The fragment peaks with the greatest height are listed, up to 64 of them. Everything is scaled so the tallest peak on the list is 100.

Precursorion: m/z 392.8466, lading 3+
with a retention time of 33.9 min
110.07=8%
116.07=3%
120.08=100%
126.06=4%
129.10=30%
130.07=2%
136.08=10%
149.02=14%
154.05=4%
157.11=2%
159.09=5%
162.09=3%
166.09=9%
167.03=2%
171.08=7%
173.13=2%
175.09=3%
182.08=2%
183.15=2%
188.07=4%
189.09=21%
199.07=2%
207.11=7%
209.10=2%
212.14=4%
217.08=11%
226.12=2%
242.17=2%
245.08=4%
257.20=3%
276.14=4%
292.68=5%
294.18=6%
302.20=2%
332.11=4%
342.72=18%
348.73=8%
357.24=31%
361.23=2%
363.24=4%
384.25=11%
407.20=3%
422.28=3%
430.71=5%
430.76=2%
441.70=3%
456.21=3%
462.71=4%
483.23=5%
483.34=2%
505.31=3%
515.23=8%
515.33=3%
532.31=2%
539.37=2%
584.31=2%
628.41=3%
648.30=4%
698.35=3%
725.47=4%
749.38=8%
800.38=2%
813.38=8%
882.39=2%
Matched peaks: 120.08 (imm(F)), 166.09 (y1), 207.11 (a2), 294.18 (y2), 332.11 (SED internal), 407.20 (y6(2+)), 422.28 (y3), 462.71 (y7-H2O(2+)), 483.23 (y8-CH4SO(2+)), 505.31 (y4-CH4SO), 515.23 (y8(2+)), 698.35 (y5), 749.38 (y6-CH4SO), 813.38 (y6)
Shortlist:
* FSEDEM(ox)KKF (99%)
Chemical formula: C52H77N11O18S
Cleavages seen: 6 of 8

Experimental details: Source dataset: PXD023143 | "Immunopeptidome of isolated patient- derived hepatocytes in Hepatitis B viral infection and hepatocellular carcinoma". The biological material was derived from Homo sapiens. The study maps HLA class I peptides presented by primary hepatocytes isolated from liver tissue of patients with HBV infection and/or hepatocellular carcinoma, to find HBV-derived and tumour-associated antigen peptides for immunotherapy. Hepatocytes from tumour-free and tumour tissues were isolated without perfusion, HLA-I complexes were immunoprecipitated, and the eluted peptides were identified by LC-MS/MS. The sample: extract: HLA-I bound peptides (immunoprecipitation). Enzyme field: none; sample not digested. Measured on Orbitrap Fusion Lumos (HCD).